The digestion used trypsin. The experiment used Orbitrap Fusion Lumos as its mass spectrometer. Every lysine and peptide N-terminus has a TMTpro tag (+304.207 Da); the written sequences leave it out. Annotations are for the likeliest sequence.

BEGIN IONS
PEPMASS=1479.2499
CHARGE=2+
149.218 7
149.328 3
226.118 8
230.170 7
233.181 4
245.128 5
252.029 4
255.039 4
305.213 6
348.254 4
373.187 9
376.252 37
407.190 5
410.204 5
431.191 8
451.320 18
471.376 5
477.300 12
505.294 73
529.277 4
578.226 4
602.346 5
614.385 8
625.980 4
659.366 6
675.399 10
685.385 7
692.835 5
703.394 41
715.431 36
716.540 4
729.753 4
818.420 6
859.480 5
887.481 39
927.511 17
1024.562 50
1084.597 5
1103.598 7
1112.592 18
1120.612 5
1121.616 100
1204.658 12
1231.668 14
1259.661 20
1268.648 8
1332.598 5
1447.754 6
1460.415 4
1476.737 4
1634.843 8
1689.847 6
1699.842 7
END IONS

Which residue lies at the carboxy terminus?
K (lysine).

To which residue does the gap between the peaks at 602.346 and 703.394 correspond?
Observed 101.048, residue mass 101.048, matched to threonine (T).

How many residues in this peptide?
It has 21 residues.

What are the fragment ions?
y1 at 451.320 | y2 at 614.385 | y3 at 715.431 | y5 at 927.511 | y6 at 1024.562 | y7 at 1121.616 | y8 at 1268.648 | b1 at 376.252 | b2 at 505.294 | b3 at 602.346 | b4 at 703.394 | b6 at 887.481 | b8 at 1112.592 | b9 at 1259.661 | b13 at 1689.847 | y7-H2O at 1103.598 | y8-CH4SO at 1204.658 | y12-CH4SO at 1634.843 | b4-H2O at 685.385 | a1 at 348.254 | a2 at 477.300 | a4 at 675.399 | a6 at 859.480 | a8 at 1084.597 | a9 at 1231.668 | PQ internal at 226.118 | FP internal at 245.128 | PQF internal at 373.187 | PPPD internal at 407.190 | PSPQ internal at 410.204 | PFAD internal at 431.191 | PFADM[Oxidation] internal at 578.226 | intact tag at 305.213

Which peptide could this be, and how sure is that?
AEPTPSPQFPFADM[Oxidation]PPPDTYK (99%)

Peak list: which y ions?
y1, y2, y3, y5, y6, y7 and y8.

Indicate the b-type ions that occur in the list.
b1, b2, b3, b4, b6, b8, b9 and b13.